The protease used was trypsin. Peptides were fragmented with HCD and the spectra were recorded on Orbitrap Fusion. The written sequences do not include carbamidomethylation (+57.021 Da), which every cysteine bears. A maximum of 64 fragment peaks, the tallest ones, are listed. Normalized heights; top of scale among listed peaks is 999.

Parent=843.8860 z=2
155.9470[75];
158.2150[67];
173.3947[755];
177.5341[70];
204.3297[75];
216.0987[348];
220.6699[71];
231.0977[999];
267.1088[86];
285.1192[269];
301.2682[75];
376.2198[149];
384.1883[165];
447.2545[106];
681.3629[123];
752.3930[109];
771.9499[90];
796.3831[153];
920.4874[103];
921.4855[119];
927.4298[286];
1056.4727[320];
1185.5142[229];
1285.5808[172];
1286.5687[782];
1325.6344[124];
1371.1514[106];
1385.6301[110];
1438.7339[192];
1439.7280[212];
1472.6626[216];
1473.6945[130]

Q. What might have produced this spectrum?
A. NTSVTQEMDAYASAAK
Est. probability: 99%

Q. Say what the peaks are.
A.
y4	376.22
y5	447.25
y7	681.36
y8	796.38
y9	927.43
y10	1056.47
y12	1285.58
b2	216.10
b3-H2O	285.12
b4-H2O	384.19